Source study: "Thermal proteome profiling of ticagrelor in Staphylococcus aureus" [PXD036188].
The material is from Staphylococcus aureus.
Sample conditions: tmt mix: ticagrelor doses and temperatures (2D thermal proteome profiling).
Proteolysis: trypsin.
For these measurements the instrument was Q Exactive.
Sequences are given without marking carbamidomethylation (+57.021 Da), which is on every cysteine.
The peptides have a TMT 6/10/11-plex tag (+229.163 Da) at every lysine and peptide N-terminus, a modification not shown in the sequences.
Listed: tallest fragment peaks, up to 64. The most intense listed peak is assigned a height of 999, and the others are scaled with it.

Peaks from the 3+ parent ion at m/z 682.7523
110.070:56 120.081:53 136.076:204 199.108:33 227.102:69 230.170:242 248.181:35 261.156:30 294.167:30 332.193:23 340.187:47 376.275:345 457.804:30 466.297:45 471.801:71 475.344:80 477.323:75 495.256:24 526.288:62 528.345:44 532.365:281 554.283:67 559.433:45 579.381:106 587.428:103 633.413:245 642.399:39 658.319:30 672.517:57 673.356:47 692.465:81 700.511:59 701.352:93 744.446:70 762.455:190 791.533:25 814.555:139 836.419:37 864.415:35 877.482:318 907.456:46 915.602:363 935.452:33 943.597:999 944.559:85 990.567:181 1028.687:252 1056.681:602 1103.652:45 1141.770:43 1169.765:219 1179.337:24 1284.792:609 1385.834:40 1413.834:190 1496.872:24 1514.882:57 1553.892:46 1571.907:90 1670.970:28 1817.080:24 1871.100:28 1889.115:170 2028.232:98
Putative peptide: KINEIIDETGVK
P(correct): 99%
Mods: only the fixed ones | Monoisotopic mass: 2045.2341 Da | Precursor error: +0.5 ppm | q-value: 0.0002 | Measured neutral mass: 2045.235 Da | Order taken from the database: none
Peaks accounted for: whole tag = 230.170, y1 = 376.275, y2 = 475.344, y3 = 532.365, a1 = 559.433, b1 = 587.428, y4 = 633.413, a2 = 672.517, b2 = 700.511, y5-H2O = 744.446, y5 = 762.455, b3 = 814.555, y6 = 877.482, a4 = 915.602, b4 = 943.597, y7 = 990.567, a5 = 1028.687, b5 = 1056.681, y8 = 1103.652, a6 = 1141.770, b6 = 1169.765, b7 = 1284.792, a8 = 1385.834, b8 = 1413.834, b9-H2O = 1496.872, b9 = 1514.882, b10-H2O = 1553.892, b10 = 1571.907, b11 = 1670.970